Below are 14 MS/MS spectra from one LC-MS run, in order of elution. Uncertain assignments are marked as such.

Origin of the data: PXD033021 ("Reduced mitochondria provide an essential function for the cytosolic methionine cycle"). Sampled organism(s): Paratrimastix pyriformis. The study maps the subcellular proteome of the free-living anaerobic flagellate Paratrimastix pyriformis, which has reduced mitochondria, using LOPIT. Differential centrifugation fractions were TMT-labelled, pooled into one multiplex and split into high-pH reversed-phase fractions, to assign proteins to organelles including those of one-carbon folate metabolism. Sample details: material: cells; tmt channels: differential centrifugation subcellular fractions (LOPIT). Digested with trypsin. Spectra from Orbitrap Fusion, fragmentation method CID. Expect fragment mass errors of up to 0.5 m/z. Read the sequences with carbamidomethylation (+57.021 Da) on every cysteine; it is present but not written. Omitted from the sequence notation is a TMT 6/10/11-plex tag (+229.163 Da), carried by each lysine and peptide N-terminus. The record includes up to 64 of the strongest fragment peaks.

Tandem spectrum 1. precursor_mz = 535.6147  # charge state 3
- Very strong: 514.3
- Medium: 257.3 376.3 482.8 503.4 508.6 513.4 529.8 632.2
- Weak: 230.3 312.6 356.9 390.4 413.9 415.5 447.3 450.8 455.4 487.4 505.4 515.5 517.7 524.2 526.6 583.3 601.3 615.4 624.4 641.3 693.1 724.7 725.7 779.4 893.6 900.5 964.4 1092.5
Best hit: CLEM(ox)NAQHK
Assignment confidence: 0.99
Elemental formula: C61[13C]8H115N17[15N]2O20S2 | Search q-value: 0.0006 | Order not fixed by the main ion series: C1-L2
Peak assignments: 529.8 -> prec-H2O 3+, 513.4 -> y2, 503.4 -> b2, 376.3 -> y1, 482.8 -> b6 2+, 632.2 -> b3, 257.3 -> y2 2+, 641.3 -> y3, 447.3 -> b5 2+, 615.4 -> b8 2+, 624.4 -> y3-NH3, 893.6 -> b5, 1092.5 -> b7, 779.4 -> b4

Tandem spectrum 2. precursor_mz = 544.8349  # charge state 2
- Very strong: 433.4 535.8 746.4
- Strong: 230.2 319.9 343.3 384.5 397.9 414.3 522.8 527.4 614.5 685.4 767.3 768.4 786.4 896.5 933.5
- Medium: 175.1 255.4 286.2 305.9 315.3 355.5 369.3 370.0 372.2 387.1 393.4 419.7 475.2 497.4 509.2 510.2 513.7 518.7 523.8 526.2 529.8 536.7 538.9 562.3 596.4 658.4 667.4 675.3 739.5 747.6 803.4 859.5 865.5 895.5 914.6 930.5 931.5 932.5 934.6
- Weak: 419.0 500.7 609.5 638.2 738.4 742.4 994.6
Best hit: IALSATQR
Assignment confidence: 0.99
Elemental formula: C44[13C]4H86N13[15N]O14 | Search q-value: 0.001 | Order not fixed by the main ion series: none
Peak assignments: 746.4 -> y7, 535.8 -> prec-H2O 2+, 527.4 -> b3, 343.3 -> b1, 685.4 -> b5, 786.4 -> b6, 414.3 -> b2, 896.5 -> b7-H2O, 614.5 -> b4, 315.3 -> a1, 675.3 -> y6, 562.3 -> y5, 914.6 -> b7, 175.1 -> y1, 667.4 -> b5-H2O, 286.2 -> y2-NH3, 387.1 -> y3-NH3, 658.4 -> y6-NH3, 475.2 -> y4, 596.4 -> b4-H2O, 747.6 -> y7 isotope

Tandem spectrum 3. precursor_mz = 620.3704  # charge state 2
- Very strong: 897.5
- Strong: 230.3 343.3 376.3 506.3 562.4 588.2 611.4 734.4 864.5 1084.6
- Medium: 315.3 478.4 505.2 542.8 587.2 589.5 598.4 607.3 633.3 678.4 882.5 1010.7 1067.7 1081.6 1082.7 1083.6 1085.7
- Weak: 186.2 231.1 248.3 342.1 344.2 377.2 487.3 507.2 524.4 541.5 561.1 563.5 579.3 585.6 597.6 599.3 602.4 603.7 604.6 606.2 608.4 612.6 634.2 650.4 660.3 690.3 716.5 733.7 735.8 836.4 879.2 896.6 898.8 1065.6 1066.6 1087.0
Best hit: IYTAGEK
Assignment confidence: 0.99
Elemental formula: C51[13C]8H96N10[15N]2O16 | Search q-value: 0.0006 | Order not fixed by the main ion series: none
Peak assignments: 897.5 -> y6, 343.3 -> b1, 734.4 -> y5, 562.4 -> y3, 611.4 -> prec-H2O 2+, 376.3 -> y1, 506.3 -> b2, 864.5 -> b6, 633.3 -> y4, 315.3 -> a1, 607.3 -> b3, 678.4 -> b4, 505.2 -> y2, 478.4 -> a2, 660.3 -> b4-H2O, 563.5 -> y3 isotope, 579.3 -> a3, 507.2 -> b2 isotope, 716.5 -> y5-H2O, 634.2 -> y4 isotope, 608.4 -> b3 isotope, 836.4 -> a6, 377.2 -> y1 isotope

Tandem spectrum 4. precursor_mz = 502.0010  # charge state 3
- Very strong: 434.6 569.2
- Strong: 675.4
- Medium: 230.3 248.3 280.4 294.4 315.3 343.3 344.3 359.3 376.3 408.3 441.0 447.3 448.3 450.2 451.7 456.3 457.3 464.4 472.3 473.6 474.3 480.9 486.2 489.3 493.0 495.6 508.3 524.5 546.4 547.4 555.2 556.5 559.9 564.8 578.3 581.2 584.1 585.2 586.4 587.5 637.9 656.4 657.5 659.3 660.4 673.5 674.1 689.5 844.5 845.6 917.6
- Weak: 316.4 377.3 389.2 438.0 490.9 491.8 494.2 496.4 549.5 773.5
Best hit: KPMSLIK
Assignment confidence: 0.90
Elemental formula: C61[13C]12H129N12[15N]3O15S | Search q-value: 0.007 | Order not fixed by the main ion series: P2-M3
Peak assignments: 451.7 -> b4 2+, 376.3 -> y1, 472.3 -> y2-NH3, 294.4 -> b1 2+, 689.5 -> y4, 489.3 -> y2, 917.6 -> y6, 656.4 -> a2, 508.3 -> b5 2+, 359.3 -> y1-NH3, 377.3 -> y1 isotope

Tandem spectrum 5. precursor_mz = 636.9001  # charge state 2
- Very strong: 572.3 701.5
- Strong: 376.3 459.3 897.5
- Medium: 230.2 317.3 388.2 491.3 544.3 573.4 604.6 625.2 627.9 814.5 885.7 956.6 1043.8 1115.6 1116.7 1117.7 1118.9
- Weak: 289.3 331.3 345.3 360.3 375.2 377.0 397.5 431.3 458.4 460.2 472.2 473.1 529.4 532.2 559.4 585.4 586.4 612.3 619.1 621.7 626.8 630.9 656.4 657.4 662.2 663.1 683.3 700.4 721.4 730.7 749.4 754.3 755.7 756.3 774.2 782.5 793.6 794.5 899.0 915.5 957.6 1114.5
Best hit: SAALPLDK
Assignment confidence: 0.99
Elemental formula: C52[13C]8H103N11[15N]2O16 | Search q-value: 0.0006 | Order not fixed by the main ion series: P5-L6
Peak assignments: 701.5 -> y4, 572.3 -> b4, 376.3 -> y1, 897.5 -> b7, 459.3 -> b3, 814.5 -> y5, 627.9 -> prec-H2O 2+, 885.7 -> y6, 388.2 -> b2, 956.6 -> y7, 317.3 -> b1, 491.3 -> y2, 573.4 -> b4 isotope, 431.3 -> a3, 586.4 -> y3-H2O, 782.5 -> b6, 360.3 -> a2, 289.3 -> a1, 460.2 -> b3 isotope, 957.6 -> y7 isotope

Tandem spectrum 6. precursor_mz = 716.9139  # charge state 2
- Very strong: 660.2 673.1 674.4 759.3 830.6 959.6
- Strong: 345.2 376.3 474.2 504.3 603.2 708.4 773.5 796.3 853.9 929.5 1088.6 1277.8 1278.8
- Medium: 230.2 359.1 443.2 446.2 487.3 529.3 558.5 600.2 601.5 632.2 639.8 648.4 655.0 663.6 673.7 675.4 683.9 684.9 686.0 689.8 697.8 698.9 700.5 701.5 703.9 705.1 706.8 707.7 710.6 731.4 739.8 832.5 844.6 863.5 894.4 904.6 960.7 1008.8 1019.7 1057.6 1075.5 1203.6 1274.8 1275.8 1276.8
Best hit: DEWVAVQK
Assignment confidence: 0.99
Elemental formula: C60[13C]8H107N13[15N]2O18 | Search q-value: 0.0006 | Order not fixed by the main ion series: none
Peak assignments: 674.4 -> y4, 759.3 -> b4, 660.2 -> b3, 959.6 -> y6, 773.5 -> y5, 474.2 -> b2, 504.3 -> y2, 929.5 -> b6, 603.2 -> y3, 376.3 -> y1, 345.2 -> b1, 1088.6 -> y7, 1057.6 -> b7, 707.7 -> prec-H2O 2+, 731.4 -> a4, 487.3 -> y2-NH3, 632.2 -> a3, 675.4 -> y4 isotope, 960.7 -> y6 isotope, 446.2 -> a2, 359.1 -> y1-NH3

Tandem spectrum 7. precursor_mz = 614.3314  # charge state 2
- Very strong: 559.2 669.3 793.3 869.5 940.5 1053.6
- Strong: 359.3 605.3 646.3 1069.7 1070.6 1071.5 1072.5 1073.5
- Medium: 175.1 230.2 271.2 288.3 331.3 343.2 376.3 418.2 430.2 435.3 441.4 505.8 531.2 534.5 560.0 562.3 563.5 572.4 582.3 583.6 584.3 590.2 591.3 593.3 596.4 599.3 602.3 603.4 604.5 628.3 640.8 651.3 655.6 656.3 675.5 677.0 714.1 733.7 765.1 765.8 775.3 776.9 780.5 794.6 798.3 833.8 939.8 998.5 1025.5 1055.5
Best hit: EAESFFLR
Assignment confidence: 0.99
Elemental formula: C54[13C]4H87N12[15N]O16 | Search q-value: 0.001 | Order not fixed by the main ion series: none
Peak assignments: 940.5 -> b6, 793.3 -> b5, 669.3 -> y5, 559.2 -> b3, 1053.6 -> b7, 869.5 -> y7, 605.3 -> prec-H2O 2+, 359.3 -> b1, 646.3 -> b4, 798.3 -> y6, 331.3 -> a1, 775.3 -> b5-H2O, 271.2 -> y2-NH3, 418.2 -> y3-NH3, 531.2 -> a3, 430.2 -> b2, 175.1 -> y1, 628.3 -> b4-H2O, 288.3 -> y2, 582.3 -> y4, 780.5 -> y6-H2O, 1025.5 -> a7, 651.3 -> y5-H2O, 435.3 -> y3

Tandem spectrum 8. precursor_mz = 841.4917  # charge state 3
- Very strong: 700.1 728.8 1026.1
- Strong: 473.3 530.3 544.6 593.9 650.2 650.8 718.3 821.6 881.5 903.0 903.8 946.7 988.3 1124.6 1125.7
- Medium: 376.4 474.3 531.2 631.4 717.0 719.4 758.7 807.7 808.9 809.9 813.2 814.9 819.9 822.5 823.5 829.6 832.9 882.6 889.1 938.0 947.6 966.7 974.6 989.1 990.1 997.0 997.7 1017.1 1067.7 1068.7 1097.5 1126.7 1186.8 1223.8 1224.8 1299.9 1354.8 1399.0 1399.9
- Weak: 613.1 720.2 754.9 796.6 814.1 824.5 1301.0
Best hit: KVNASEVIVGWYSTGPK
Assignment confidence: 0.99
Elemental formula: C108[13C]12H191N24[15N]3O31 | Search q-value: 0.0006 | Order not fixed by the main ion series: K1-E6
Peak assignments: 700.1 -> b9 2+, 728.8 -> b10 2+, 718.3 -> y5 or y11 2+, 650.8 -> b8 2+, 530.3 -> y3, 593.9 -> b7 2+, 903.0 -> b12 2+, 821.6 -> b11 2+, 473.3 -> y2, 881.5 -> y6, 946.7 -> b13 2+, 1124.6 -> y8, 544.6 -> b6 2+, 631.4 -> y4, 997.0 -> b14 2+, 882.6 -> y6 isotope, 1223.8 -> y9, 1186.8 -> b7, 376.4 -> y1, 1067.7 -> y7, 531.2 -> y3 isotope, 474.3 -> y2 isotope, 1224.8 -> y9 isotope

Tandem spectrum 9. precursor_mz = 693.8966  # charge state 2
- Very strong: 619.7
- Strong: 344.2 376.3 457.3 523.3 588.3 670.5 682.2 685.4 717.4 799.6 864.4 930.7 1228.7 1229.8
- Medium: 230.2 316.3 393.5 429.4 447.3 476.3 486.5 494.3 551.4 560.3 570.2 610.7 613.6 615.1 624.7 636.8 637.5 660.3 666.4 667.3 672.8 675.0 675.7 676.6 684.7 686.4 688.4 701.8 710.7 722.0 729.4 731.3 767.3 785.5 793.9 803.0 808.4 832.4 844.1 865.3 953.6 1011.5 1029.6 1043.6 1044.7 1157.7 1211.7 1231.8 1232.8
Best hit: NLMEFFK
Assignment confidence: 0.99
Elemental formula: C60[13C]8H105N11[15N]2O15S | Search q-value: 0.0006 | Order not fixed by the main ion series: none
Peak assignments: 685.4 -> prec-H2O 2+, 670.5 -> y3, 930.7 -> y5, 717.4 -> b4, 799.6 -> y4, 457.3 -> b2, 376.3 -> y1, 588.3 -> b3, 344.2 -> b1, 864.4 -> b5, 523.3 -> y2, 1043.6 -> y6, 429.4 -> a2, 1011.5 -> b6, 570.2 -> b3-H2O, 865.3 -> b5 isotope, 316.3 -> a1, 560.3 -> a3, 1044.7 -> y6 isotope

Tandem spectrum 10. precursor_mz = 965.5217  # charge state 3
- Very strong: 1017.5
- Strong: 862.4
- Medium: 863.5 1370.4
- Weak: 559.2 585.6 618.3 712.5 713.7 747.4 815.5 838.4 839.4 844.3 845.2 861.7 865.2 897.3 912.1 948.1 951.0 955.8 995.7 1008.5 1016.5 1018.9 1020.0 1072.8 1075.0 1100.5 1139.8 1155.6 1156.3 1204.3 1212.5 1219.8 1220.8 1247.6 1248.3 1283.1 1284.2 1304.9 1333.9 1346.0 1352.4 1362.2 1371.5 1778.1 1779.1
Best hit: TASEEDVRPVFSQFGSITEIAIIR
Assignment confidence: 0.90
Elemental formula: C126[13C]4H209N32[15N]O41 | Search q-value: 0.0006 | Order not fixed by the main ion series: A2-E4, E5-D6, V7-E19, I20-R24
Peak assignments: 1017.5 -> y18 2+, 862.4 -> b6, 863.5 -> b6 isotope, 1283.1 -> y23 2+, 585.6 -> y5, 618.3 -> b4

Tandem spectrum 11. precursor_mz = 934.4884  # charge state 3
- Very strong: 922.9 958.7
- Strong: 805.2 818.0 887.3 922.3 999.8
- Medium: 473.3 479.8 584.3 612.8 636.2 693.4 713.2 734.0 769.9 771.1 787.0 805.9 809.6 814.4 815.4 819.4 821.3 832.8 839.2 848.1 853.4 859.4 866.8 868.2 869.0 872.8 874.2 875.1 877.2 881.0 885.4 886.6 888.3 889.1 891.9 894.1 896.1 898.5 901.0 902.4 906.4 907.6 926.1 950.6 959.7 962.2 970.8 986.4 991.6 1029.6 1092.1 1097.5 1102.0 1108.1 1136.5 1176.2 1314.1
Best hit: M(ox)TVYDLEQAELAYAPPFSGPK
Assignment confidence: 0.60
Other possibilities: something unlisted 0.40
Peak assignments: 958.7 -> y7, 922.9 -> b14 2+, 805.2 -> b12 2+, 887.3 -> b13 2+, 479.8 -> y7 2+, 769.9 -> b11 2+, 1029.6 -> y8, 959.7 -> y7 isotope, 853.4 -> y14 2+, 1097.5 -> b7, 950.6 -> b6-H2O, 1136.5 -> b18 2+, 713.2 -> b10 2+, 962.2 -> b15-H2O 2+, 473.3 -> y2

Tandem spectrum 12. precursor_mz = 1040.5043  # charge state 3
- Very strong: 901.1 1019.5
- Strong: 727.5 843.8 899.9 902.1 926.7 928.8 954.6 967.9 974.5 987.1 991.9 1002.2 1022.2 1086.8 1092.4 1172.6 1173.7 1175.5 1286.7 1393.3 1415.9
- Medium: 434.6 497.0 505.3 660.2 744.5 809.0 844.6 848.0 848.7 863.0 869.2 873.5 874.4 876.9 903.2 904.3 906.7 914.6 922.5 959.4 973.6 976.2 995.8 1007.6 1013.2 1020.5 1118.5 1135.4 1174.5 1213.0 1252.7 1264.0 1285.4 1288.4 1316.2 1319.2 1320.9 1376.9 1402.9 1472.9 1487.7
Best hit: GFAYAEFATVEDAQAALQAM(ox)NGADISGR
Assignment confidence: 0.90
Elemental formula: C132[13C]4H208N35[15N]O46S | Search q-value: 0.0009 | Order not fixed by the main ion series: G1-F2, Y4-A8, T9-V10, D12-A15, A16-L17, A19-R28
Peak assignments: 901.1 -> b15 2+, 1086.8 -> b8, 1286.7 -> b10, 1415.9 -> b11, 1007.6 -> y10, 434.6 -> b2, 1135.4 -> y11, 505.3 -> b3

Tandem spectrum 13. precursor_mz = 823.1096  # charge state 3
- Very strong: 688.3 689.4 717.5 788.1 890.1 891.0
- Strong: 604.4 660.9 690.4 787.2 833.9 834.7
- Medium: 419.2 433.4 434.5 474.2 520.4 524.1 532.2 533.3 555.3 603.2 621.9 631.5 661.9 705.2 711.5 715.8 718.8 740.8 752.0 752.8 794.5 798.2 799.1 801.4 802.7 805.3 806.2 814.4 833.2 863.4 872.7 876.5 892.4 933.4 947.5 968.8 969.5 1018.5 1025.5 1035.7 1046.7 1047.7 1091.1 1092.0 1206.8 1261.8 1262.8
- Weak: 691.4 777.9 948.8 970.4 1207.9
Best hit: LSLAYGLVCPETAFLAIDER
Assignment confidence: 0.90
Elemental formula: C109[13C]4H180N25[15N]O33S | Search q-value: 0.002 | Order not fixed by the main ion series: L1-L7, P10-E11, T12-A13, D18-R20
Peak assignments: 1025.5 -> b17 2+, 933.4 -> b15 2+, 968.8 -> b16 2+, 711.5 -> y12 2+, 1046.7 -> b8, 752.0 -> y13-H2O 2+, 876.5 -> b14 2+, 631.5 -> y11 2+, 1047.7 -> b8 isotope, 419.2 -> y3, 1261.8 -> y11, 532.2 -> y4, 603.2 -> y5, 1035.7 -> y9, 863.4 -> y7, 947.5 -> b7, 1206.8 -> b9, 1207.9 -> b9 isotope

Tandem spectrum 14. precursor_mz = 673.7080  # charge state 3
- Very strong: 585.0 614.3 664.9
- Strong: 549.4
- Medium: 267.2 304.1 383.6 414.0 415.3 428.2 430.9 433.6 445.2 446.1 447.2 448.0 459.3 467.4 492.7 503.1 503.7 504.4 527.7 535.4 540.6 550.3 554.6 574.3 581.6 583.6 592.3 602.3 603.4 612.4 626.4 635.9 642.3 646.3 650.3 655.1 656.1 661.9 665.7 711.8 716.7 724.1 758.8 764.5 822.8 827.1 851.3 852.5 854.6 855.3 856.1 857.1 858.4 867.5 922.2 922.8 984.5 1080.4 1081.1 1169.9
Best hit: LALVTGAEIASNFGAAER
Assignment confidence: 0.90
Elemental formula: C86[13C]4H148N23[15N]O28 | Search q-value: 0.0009 | Order not fixed by the main ion series: L1-A2, L3-V4, T5-A7
Peak assignments: 585.0 -> b10 2+, 549.4 -> b9 2+, 851.3 -> y8, 650.3 -> y6, 758.8 -> b13 2+, 446.1 -> y4, 428.2 -> y4-H2O or b7 2+, 503.1 -> y5, 822.8 -> b15 2+, 922.2 -> y9, 626.4 -> b4, 855.3 -> b7, 764.5 -> y7, 984.5 -> b8, 858.4 -> b16 2+, 414.0 -> b2, 922.8 -> b17 2+, 304.1 -> y2